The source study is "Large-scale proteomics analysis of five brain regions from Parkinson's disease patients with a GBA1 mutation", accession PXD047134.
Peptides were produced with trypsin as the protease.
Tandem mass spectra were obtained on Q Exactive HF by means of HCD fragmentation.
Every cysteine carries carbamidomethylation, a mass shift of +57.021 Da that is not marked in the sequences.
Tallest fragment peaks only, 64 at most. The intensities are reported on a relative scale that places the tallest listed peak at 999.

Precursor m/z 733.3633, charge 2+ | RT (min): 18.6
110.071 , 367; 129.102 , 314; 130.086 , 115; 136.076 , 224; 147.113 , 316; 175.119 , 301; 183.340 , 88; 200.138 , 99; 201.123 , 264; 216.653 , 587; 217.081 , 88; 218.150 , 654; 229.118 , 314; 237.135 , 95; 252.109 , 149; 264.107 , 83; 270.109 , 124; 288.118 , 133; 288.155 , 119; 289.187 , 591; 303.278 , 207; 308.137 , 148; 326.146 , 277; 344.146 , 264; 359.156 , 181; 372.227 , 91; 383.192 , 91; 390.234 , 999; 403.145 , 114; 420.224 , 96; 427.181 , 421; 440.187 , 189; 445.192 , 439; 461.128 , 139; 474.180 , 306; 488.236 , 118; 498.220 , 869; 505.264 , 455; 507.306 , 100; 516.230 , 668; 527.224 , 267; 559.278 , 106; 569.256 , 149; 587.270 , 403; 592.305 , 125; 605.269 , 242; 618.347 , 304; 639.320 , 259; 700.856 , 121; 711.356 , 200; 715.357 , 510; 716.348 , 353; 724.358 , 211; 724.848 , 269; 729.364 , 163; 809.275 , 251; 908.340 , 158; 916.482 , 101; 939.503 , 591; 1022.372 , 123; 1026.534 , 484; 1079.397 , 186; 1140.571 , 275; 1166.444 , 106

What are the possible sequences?
STHNSPIHTATGSR
Match confidence: almost certain
Not ruled out: none in contention

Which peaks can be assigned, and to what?
y9 at 939.503; y10 at 1026.534; imm(H) at 110.071; y1 at 175.119; b3 at 326.146; y11 at 1140.571; precursor-NH3^2+ at 724.848; b5 at 527.224; y12^2+ at 639.320; precursor-H2O^2+ at 724.358; y7-H2O at 711.356; b4 at 440.187; y7 at 729.364; b3-H2O at 308.137; y6 at 592.305; b9^2+ at 488.236; y4 at 420.224

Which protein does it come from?
Isoform 2 of C2 domain-containing protein 5 (C2CD5, Q86YS7-2), residues 280 to 293 (other genes whose proteins hold it: 1).

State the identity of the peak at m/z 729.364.
The identity of the m/z 729.364 peak is y7: the last 7 residues (HTATGSR), charge 1+.

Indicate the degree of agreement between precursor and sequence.
Referenced to the computed m/z of 733.3608, the error is +3.5 ppm.

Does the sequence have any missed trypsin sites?
The peptide contains none.